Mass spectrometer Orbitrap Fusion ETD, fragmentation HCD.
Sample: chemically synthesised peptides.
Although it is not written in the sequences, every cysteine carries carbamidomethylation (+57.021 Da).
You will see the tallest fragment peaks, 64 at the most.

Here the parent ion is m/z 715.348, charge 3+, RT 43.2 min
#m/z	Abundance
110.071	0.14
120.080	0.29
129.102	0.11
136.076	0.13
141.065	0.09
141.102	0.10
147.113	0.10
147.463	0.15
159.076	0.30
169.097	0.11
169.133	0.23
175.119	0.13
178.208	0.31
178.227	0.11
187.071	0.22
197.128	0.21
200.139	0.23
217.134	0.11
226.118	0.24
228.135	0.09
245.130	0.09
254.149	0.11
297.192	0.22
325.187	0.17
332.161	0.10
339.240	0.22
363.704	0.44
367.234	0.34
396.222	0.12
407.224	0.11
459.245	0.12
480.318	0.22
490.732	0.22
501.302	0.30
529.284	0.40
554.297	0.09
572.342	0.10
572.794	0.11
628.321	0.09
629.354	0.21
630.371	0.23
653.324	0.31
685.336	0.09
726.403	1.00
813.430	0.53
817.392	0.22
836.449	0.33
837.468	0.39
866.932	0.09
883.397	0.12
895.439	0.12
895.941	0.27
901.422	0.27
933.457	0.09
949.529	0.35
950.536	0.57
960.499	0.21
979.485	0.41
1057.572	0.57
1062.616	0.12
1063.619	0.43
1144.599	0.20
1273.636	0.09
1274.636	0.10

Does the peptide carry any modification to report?
No modifications to list.

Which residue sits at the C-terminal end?
Arginine, written R.

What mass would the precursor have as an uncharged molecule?
2143.022 Da = 3 × (m/z − 1.00728).

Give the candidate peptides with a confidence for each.
GEPAGVAGTMESPFSPGLFHR (high, 99%)

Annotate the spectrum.
110.071 = H immonium; 120.080 = F immonium; 141.102 = int(PA-CO); 159.076 = a2+; 169.097 = int(PA); 175.119 = y1+; 187.071 = b2+; 217.134 = int(PF-CO); 226.118 = int(PAG); 228.135 = int(AGV); 245.130 = int(PF); 325.187 = int(PAGV); 332.161 = int(SPF); 363.704 = y6++; 396.222 = int(PAGVA); 407.224 = y7++; 459.245 = y3+; 529.284 = y9++; 572.342 = y4+; 572.794 = y10++; 628.321 = y11-H2O++; 629.354 = y5+; 653.324 = y19+++; 726.403 = y6+; 813.430 = y7+; 817.392 = y15++; 866.932 = y16++; 895.439 = y17++; 960.499 = y8+; 979.485 = y19++; 1057.572 = y9+; 1144.599 = y10+; 1273.636 = y11+; 1274.636 = y11+ isotope